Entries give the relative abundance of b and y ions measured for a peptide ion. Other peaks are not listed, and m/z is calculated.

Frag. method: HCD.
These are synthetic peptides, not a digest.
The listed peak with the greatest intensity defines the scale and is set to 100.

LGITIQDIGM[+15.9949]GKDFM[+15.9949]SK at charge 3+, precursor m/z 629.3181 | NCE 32
147.113 100 y1
171.113 55 b2
234.145 33 y2
385.245 32 b4
488.217 17 y8++
516.728 23 y9++
528.249 33 y4
573.270 20 y10++
630.784 37 y11++
694.813 37 y12++
751.355 61 y13++
801.879 44 y14++
828.392 29 y7
886.932 30 y16++
1032.449 58 y9

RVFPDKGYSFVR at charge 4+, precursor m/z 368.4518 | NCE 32
175.119 98 y1
256.177 100 b2
274.187 80 y2
400.724 11 b7++
403.245 38 b3
421.256 25 y3
428.737 13 y7++
508.288 26 y4
534.777 12 y9++
599.306 13 b10++
615.325 21 b5
671.351 15 y5
728.373 69 y6
856.468 19 y7
971.495 18 y8

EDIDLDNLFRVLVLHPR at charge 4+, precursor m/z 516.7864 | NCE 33
175.119 5 y1
205.119 6 y3++
245.077 13 b2
261.661 5 y4++
272.172 21 y2
311.195 3 y5++
367.737 1 y6++
379.573 1 y9+++
409.231 22 y3
417.268 2 y10+++
417.271 2 y7++
455.282 3 y11+++
473.188 1 b4
493.625 8 y12+++
495.322 8 y8++
522.315 31 y4
531.319 6 y13+++
568.856 39 y9++
569.662 4 y14+++
621.383 31 y5
625.398 22 y10++
682.420 44 y11++
734.467 8 y6
739.933 100 y12++
796.475 15 y13++
833.536 4 y7
853.989 28 y14++
945.510 1 b16++

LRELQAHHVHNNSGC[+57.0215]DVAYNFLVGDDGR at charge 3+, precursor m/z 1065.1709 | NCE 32
175.119 7 y1
232.140 100 y2
270.192 9 b2
347.167 58 y3
399.235 7 b3
493.270 44 b8++
519.216 52 y5
542.804 27 b9++
611.334 25 b10++
618.284 29 y6
640.378 17 b5
668.355 30 b11++
711.415 20 b6
725.377 31 b12++
731.368 26 y7
768.893 13 b13++
797.403 9 b14++
848.474 99 b7
877.419 10 b15++
878.437 31 y8
934.932 90 b16++
984.466 29 b17++
985.533 65 b8
992.480 28 y9
1019.985 26 b18++
1055.456 48 y19++
1084.601 88 b9
1101.516 13 b19++
1104.990 10 y20++
1155.543 36 y10
1158.538 20 b20++
1173.519 23 y21++
1221.660 18 b10
1226.580 45 y11
1232.072 15 b21++
1288.614 12 b22++
1325.648 38 y12
1338.148 10 b23++
1424.173 8 b25++
1440.675 10 y13
1481.686 11 b26++
1657.728 11 y15
1744.760 8 y16
1858.802 12 y17

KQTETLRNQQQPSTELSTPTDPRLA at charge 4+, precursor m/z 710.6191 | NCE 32
203.139 1 y2
257.161 2 b2
385.214 33 y7++
409.886 1 b10+++
435.738 4 y8++
452.572 2 b11+++
456.293 100 y4
486.267 1 b8++
550.296 2 b9++
571.320 3 y5
588.299 1 b5
614.326 8 b10++
628.325 1 b16+++
657.336 2 b17+++
672.367 6 y6
678.355 35 b11++
726.881 2 b12++
751.393 2 y20+++
769.420 42 y7
820.921 7 b14++
870.468 6 y8
885.442 30 b15++
904.458 1 y24+++
941.984 9 b16++
957.500 6 y9
971.527 1 b8
985.500 2 b17++
1036.024 2 b18++
1099.585 2 b9
1355.703 2 b11

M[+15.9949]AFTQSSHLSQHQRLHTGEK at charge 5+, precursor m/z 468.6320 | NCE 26
147.113 34 y1
219.080 20 b2
333.177 7 y3
366.148 8 b3
369.200 19 y9+++
420.738 5 y7++
434.225 23 y4
440.897 5 y11+++
478.592 29 y12+++
484.767 21 y8++
524.278 66 y13+++
553.289 38 y14+++
553.297 38 y9++
582.299 100 y15+++
617.326 7 y10++
624.986 42 y16+++
658.668 92 y17+++
660.842 27 y11++
717.384 24 y12++
829.430 11 y14++
872.945 8 y15++

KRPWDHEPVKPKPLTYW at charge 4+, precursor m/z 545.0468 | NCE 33
205.097 68 y1
285.203 6 b2
342.185 2 b5++
349.510 1 b8+++
368.160 12 y2
410.714 43 b6++
457.582 1 b11+++
469.208 1 y3
475.236 100 b7++
500.281 4 b12+++
523.762 13 b8++
532.632 1 b13+++
568.335 2 b4
570.326 5 b14+++
573.296 11 b9++
604.009 19 b15+++
614.858 1 y10++
637.344 6 b10++
658.363 19 b16+++
679.345 2 y5
683.362 19 b5
683.695 1 y16+++
685.870 1 b11++
749.917 4 b12++
798.444 1 b13++
807.440 1 y6
820.421 7 b6
854.986 2 b14++
904.493 2 y7
905.510 2 b15++
949.464 13 b7
1145.585 1 b9
1273.680 1 b10

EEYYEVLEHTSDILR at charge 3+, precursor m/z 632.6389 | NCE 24
175.119 2 y1
259.092 17 b2
288.203 1 y2
401.287 4 y3
421.230 11 y7++
422.156 3 b3
485.751 9 y8++
516.314 3 y4
542.293 55 y9++
585.219 1 b4
591.828 61 y10++
603.346 4 y5
656.349 100 y11++
704.394 7 y6
737.880 85 y12++
804.857 1 b13++
819.412 60 y13++
841.453 6 y7
883.933 4 y14++
970.495 4 y8
1083.579 3 y9
1182.648 1 y10

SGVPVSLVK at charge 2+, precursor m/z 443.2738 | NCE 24
145.061 3 b2
147.113 1 y1
244.129 15 b3
246.181 1 y2
321.713 52 y6++
341.182 1 b4
359.265 1 y3
371.247 4 y7++
440.250 1 b5
446.297 3 y4
545.366 2 y5
640.366 1 b7
642.419 100 y6
741.487 1 y7
798.508 1 y8

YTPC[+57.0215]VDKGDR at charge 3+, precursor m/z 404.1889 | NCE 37
174.087 6 y3++
175.119 100 y1
265.118 8 b2
290.146 6 y2
295.648 3 y5++
345.182 3 y6++
347.167 32 y3
425.198 23 y7++
473.724 20 y8++
475.262 97 y4
590.289 54 y5
689.358 49 y6
849.388 62 y7
946.441 2 y8

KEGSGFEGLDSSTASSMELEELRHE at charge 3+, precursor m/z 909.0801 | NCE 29
148.060 7 y1
258.145 8 b2
277.656 2 y4++
285.119 51 y2
315.166 7 b3
342.177 5 y5++
396.680 2 b8++
402.198 7 b4
406.698 8 y6++
441.220 44 y3
453.222 4 b9++
459.220 6 b5
463.241 26 y7++
510.735 20 b10++
527.762 12 y8++
593.282 21 y9++
606.288 18 b6
636.798 22 y10++
648.291 12 b13++
680.314 27 y11++
683.347 63 y5
683.810 10 b14++
715.833 15 y12++
727.326 7 b15++
735.331 37 b7
766.357 11 y13++
770.842 3 b16++
792.352 20 b8
809.872 6 y14++
812.390 100 y6
836.362 4 b17++
853.388 13 y15++
900.883 11 b18++
905.436 40 b9
910.902 11 y16++
925.474 90 y7
967.444 3 y17++
995.955 17 y18++
1020.463 38 b10
1054.516 71 y8
1060.476 10 y19++
1107.495 19 b11
1162.521 5 y21++
1185.557 38 y9
1194.527 13 b12
1221.060 19 b23++
1234.548 12 y23++
1272.589 31 y10
1295.575 7 b13
1299.069 6 y24++
1359.621 40 y11
1366.612 9 b14
1430.658 11 y12
1453.644 4 b15

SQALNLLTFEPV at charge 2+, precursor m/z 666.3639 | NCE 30
118.086 4 y1
215.139 100 y2
216.098 5 b2
287.135 6 b3
344.182 2 y3
400.219 2 b4
491.250 2 y4
514.262 3 b5
592.298 1 y5
627.346 7 b6
705.382 1 y6
740.430 2 b7
841.478 2 b8
988.546 1 b9
1117.589 1 b10